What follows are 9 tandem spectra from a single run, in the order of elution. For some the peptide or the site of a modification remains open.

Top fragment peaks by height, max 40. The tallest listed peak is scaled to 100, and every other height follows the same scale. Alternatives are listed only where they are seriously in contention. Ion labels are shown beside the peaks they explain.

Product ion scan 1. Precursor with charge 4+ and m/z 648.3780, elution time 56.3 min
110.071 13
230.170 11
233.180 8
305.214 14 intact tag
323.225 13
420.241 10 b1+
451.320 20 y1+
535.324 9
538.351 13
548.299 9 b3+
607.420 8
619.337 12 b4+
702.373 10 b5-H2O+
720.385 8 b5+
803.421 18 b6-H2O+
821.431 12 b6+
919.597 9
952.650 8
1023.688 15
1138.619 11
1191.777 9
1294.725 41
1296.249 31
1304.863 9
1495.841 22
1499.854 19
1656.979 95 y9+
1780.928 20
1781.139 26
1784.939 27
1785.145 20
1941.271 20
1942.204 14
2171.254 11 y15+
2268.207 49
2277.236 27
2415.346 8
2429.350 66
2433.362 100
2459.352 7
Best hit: [TMTpro]-DAGATTIPETK[TMTpro]PEVVK[TMTpro] with a sodium ion in place of a proton (+21.982 Da) (unlocalised), probability 0.40

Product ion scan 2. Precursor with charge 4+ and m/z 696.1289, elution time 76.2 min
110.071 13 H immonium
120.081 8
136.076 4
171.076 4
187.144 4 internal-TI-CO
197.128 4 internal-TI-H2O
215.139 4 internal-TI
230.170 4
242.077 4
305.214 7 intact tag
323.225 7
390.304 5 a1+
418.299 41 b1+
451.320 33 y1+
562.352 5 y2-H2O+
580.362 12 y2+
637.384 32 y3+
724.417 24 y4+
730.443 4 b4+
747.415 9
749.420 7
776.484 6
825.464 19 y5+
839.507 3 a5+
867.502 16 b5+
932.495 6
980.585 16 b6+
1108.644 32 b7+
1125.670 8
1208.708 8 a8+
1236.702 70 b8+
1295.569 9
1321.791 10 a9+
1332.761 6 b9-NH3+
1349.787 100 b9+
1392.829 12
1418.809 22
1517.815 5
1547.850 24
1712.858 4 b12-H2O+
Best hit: [TMTpro]-IPQSHIQQIC[Trioxidation]ETILTSGEK[TMTpro], probability 0.85

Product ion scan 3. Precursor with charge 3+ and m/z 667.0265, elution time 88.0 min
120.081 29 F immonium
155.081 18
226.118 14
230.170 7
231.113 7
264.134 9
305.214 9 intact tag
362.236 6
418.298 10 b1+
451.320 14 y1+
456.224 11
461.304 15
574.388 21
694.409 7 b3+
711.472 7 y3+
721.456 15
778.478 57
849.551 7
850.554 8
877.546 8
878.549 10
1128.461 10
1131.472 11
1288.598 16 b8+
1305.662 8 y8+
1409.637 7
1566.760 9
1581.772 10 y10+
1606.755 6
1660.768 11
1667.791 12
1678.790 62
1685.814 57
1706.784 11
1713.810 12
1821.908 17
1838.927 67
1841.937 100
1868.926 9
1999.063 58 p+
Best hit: [TMTpro]-LFEAEEQDLFK[TMTpro], carrying a sodium ion in place of a proton (+21.982 Da) at an undetermined site, probability 0.30

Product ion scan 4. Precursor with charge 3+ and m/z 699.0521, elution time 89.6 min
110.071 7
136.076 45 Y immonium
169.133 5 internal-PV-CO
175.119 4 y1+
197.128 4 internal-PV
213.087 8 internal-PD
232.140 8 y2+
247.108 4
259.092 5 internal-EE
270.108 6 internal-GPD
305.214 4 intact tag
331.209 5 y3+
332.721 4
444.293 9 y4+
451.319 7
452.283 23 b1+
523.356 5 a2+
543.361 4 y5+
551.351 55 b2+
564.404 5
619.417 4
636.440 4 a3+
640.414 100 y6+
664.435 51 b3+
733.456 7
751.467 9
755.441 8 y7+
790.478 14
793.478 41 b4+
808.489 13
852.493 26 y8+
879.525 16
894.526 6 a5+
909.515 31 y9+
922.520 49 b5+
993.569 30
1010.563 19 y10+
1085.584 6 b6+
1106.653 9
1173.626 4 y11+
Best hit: [TMTpro]-FVIEEYTGPDPVLVGR, probability 0.99

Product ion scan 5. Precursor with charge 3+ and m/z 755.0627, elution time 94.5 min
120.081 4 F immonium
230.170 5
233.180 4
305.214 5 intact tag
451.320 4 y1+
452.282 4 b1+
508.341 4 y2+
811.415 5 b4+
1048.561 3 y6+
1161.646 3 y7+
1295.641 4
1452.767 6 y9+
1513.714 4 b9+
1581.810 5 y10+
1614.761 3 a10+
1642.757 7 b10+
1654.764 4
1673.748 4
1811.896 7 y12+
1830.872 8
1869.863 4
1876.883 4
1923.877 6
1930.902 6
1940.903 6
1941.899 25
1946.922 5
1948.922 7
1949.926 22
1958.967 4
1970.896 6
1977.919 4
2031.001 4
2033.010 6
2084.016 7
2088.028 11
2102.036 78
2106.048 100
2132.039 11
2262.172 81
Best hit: [TMTpro]-FTEEYQLFEELGK[TMTpro] with a sodium ion in place of a proton (+21.982 Da) (unlocalised), probability 0.40

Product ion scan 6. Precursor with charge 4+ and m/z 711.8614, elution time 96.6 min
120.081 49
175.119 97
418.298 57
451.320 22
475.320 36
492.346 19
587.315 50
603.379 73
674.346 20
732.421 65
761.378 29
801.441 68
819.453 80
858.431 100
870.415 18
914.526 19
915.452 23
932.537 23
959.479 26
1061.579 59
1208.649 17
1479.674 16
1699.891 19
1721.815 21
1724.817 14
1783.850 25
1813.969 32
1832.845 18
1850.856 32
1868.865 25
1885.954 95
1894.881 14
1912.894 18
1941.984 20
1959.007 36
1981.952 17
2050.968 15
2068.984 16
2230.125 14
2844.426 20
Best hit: no reliable match

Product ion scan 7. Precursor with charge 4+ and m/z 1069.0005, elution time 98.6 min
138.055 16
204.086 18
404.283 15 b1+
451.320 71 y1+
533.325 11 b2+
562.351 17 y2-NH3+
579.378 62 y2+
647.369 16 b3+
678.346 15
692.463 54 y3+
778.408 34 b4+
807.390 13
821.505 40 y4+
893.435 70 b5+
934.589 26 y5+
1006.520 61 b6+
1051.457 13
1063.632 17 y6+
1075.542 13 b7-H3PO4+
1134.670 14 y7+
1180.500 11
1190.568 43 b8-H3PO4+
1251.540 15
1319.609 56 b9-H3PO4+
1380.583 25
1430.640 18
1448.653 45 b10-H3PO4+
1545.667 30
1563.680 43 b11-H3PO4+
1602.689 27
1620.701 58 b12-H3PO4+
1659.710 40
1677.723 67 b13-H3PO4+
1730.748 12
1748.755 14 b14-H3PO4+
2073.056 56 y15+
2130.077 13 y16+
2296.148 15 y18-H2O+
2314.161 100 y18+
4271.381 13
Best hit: [TMTpro]-VENMDIS[Phospho]DEEDGGALPSGPPELEEDEAELELQK[TMTpro], probability 0.98

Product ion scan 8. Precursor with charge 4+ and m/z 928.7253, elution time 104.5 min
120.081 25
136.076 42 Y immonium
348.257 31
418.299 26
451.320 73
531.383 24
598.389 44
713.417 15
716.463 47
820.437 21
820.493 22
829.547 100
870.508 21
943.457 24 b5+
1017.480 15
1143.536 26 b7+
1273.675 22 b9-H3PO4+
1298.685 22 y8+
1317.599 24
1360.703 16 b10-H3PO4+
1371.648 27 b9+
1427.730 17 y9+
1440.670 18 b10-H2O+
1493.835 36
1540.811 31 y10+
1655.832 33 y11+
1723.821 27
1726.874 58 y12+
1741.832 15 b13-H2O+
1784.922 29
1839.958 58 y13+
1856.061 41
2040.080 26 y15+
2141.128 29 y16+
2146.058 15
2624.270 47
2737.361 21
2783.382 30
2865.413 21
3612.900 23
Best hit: [TMTpro]-RS[Phospho]SLDAEIDSLTSILADLEC[Carbamidomethyl]SSPYK[TMTpro]PR, probability 0.45; alternatively [TMTpro]-RSS[Phospho]LDAEIDSLTSILADLEC[Carbamidomethyl]SSPYK[TMTpro]PR, probability 0.40

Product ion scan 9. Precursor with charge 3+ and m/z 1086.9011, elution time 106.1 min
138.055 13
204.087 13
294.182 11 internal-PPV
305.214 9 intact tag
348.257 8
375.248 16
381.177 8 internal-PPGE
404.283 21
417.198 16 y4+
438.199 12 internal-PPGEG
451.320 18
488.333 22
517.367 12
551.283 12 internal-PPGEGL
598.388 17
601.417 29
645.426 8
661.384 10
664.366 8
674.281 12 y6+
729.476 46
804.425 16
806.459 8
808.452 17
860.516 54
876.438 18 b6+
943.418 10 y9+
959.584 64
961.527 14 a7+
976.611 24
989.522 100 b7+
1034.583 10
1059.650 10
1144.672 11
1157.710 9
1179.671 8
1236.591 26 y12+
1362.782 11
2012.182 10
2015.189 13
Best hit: [TMTpro]-LNDN[Deamidated]GGLPPGEGLLGTVLPPVPATPC[Carbamidomethyl]PTAE, probability 0.45; alternatively [TMTpro]-LN[Deamidated]DNGGLPPGEGLLGTVLPPVPATPC[Carbamidomethyl]PTAE, probability 0.10

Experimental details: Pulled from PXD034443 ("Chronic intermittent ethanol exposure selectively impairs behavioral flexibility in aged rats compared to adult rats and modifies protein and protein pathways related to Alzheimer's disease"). The material is from Rattus norvegicus. Sample details: material: hippocampus; time: aged (70 weeks old at start); tmt mix: ethanol gavage and water gavage rats; fraction: 24. The digesting enzyme was trypsin. Instrument for these spectra: Q Exactive HF.